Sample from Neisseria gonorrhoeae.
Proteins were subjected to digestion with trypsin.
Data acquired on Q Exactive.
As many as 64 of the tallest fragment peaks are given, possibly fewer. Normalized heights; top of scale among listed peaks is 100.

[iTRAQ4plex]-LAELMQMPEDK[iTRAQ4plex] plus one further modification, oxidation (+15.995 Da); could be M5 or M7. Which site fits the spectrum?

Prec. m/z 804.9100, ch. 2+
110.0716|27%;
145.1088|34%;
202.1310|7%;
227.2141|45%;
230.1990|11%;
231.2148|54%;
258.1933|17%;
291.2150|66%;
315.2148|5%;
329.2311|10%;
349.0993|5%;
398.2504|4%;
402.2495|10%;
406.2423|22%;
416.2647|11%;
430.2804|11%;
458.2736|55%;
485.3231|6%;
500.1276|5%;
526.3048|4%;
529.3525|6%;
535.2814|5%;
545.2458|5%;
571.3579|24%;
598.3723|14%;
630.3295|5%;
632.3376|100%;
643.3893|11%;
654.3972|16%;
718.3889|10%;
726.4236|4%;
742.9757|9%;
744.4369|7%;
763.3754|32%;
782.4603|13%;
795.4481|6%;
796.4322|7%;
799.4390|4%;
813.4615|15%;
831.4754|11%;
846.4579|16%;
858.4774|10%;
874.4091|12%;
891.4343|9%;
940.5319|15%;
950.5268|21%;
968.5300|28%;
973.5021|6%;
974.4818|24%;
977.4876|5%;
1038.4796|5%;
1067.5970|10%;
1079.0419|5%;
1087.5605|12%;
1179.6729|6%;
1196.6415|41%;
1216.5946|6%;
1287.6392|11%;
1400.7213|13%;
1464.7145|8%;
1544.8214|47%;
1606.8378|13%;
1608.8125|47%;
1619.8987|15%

On the basis of b5 at 718.3889, y5 at 763.3754 and b6 at 846.4579, the site that fits is M5, not M7. Site assignment: M5 ([iTRAQ4plex]-LAELM[Oxidation]QMPEDK[iTRAQ4plex]).

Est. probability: 0.90
Peak identities:
291.22 → y1
406.24 → y2
535.28 → y3
632.34 → y4
763.38 → y5
891.43 → y6
1038.48 → y7
258.19 → b1
329.23 → b2
458.27 → b3
571.36 → b4
718.39 → b5
846.46 → b6
977.49 → b7
874.41 → y6-NH3
1087.56 → y8-CH4SO
1216.59 → y9-CH4SO
1287.64 → y10-CH4SO
654.40 → b5-CH4SO
230.20 → a1
430.28 → a3
1608.81 → p
145.11 → cleaved tag